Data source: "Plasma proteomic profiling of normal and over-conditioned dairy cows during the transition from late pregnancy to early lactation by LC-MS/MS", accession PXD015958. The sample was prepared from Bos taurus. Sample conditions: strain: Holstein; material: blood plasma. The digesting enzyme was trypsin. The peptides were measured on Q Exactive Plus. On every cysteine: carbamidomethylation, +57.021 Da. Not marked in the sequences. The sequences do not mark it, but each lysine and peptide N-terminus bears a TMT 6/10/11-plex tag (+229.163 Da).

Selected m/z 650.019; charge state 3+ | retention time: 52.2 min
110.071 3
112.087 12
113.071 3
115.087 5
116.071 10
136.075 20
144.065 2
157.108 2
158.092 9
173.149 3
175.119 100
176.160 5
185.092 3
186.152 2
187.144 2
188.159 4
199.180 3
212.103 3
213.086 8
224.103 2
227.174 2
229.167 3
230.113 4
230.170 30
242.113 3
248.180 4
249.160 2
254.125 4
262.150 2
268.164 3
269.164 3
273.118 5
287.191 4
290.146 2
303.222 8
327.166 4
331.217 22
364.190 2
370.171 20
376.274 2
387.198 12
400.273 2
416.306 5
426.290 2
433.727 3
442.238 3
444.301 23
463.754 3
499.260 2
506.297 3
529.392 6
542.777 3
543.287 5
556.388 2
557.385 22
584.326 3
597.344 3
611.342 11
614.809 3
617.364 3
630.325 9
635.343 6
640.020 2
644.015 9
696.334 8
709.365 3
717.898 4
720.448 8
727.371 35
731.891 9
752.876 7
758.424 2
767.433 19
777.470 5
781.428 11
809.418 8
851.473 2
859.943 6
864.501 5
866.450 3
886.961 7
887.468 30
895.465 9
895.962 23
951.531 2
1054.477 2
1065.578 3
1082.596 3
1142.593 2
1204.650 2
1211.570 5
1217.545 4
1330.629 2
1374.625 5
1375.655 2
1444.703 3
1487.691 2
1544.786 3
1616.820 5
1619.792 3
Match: TIIYGSSNRPSGVPDR
Certainty: very high, 99%
PTMs: only the fixed ones
Theoretical neutral mass: 1947.0377 Da
Share of listed intensity explained: 72%
Cleavages seen: 15 of 15
From protein: Ig lamda chain variable region (A0A6B9SBM1)
Precursor neutral mass: 1947.035 Da
Ions assigned: 112.087 R-NH3 immonium, 136.075 Y immonium, 157.108 y1-H2O, 158.092 y1-NH3, 175.119 y1, 185.092 PS internal, 199.180 II-CO internal, 213.086 PD internal, 224.103 PSG-H2O internal, 227.174 II internal, 230.170 whole tag, 242.113 PSG internal, 273.118 y2-NH3, 290.146 y2, 303.222 a1, 331.217 b1, 364.190 y7++, 370.171 y3-NH3, 387.198 y3, 416.306 a2, 426.290 b2-H2O, 433.727 y8-NH3++, 442.238 y8++, 444.301 b2, 499.260 y9++, 529.392 a3, 542.777 y10++, 543.287 y5, 557.385 b3, 611.342 b9++, 614.809 y12++, 630.325 y6, 644.015 prec-H2O+++, 696.334 y13++, 709.365 y7-H2O, 720.448 b4, 727.371 y7, 731.891 b12++, 752.876 y14++, 777.470 b5, 781.428 b13++, 809.418 y15++, 864.501 b6, 866.450 y8-NH3, 887.468 b15++, 951.531 b7, 1065.578 b8, 1204.650 b9-NH3, 1211.570 y12-NH3, 1374.625 y13-NH3